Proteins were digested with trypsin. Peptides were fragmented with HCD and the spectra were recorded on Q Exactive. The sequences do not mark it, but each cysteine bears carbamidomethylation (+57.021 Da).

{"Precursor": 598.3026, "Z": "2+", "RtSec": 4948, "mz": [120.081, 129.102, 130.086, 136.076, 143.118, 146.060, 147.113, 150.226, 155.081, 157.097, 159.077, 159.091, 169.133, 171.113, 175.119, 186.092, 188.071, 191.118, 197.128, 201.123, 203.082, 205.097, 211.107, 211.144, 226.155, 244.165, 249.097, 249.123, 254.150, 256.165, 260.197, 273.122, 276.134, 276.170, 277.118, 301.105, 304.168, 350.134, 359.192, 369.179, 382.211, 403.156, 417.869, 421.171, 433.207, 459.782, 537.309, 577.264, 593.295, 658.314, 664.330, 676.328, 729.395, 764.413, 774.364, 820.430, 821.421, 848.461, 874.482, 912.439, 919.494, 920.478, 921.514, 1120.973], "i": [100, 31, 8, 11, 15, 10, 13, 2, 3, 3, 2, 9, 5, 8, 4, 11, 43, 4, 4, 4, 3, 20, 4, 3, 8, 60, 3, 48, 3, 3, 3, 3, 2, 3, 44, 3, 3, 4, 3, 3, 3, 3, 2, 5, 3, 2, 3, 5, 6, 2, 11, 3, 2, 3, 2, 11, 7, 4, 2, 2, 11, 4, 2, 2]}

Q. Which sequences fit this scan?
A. FEVGVASFDPK
Probability: 99%

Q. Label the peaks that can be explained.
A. y1 (147.113), y2 (244.165), y3 (359.192), y5 (593.295), y6 (664.330), y9 (919.494), b2 (277.118), b4 (433.207), y1-H2O (129.102), y1-NH3 (130.086), y2-H2O (226.155), a2 (249.123), int VA-CO (143.118), int VG (157.097), int AS (159.077), int VA (171.113), int VGV (256.165), int SFD (350.134), int ASFD (421.171), imm(F) (120.081)

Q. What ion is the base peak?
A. The ion imm(F) gives the peak at m/z 120.081; it corresponds to the immonium ion of phenylalanine.